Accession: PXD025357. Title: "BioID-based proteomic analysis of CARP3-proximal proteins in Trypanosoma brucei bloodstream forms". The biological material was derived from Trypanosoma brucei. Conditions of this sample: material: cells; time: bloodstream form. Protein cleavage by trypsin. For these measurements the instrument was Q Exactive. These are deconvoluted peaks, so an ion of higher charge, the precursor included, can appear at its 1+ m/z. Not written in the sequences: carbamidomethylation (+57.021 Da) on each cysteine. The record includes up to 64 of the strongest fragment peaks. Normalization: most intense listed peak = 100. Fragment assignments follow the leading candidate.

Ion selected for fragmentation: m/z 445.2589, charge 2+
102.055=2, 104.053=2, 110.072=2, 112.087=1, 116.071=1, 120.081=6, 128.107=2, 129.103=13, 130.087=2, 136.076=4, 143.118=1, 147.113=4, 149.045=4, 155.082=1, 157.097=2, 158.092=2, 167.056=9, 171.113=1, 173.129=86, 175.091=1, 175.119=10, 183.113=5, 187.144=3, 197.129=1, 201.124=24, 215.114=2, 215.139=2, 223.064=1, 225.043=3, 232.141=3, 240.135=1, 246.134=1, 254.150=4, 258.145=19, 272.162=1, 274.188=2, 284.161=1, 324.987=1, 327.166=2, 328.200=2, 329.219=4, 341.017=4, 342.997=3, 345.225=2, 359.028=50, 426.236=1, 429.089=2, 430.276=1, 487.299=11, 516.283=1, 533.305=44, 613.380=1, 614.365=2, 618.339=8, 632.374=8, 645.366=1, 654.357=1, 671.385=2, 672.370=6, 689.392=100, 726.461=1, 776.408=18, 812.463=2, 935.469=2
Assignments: {"y1": 175.119, "y2": 232.141, "y3": 345.225, "y5": 533.305, "y6": 632.374, "y7": 689.392, "b2": 201.124, "b3": 258.145, "y1-NH3": 158.092, "y2-NH3": 215.114, "y3-NH3": 328.200, "y5-NH3": 516.283, "y6-H2O": 614.365, "y7-H2O": 671.385, "y7-NH3": 672.370, "b2-H2O": 183.113, "b3-H2O": 240.135, "b5-H2O": 426.236, "a2": 173.129, "int GV-CO": 129.103, "int LG-CO": 143.118, "int GV": 157.097, "int LG": 171.113, "int TI-CO": 187.144, "int TI-H2O": 197.129, "int TI": 215.139, "int TIG-H2O": 254.150, "int TIG": 272.162, "imm(R-NH3)": 112.087}
Candidate: SLGVSTIGR 99%
Monoisotopic mass: 888.5029 Da | Mass error: +0.4 ppm | Explained intensity: 68% | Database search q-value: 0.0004 | Observed mass: 888.503 Da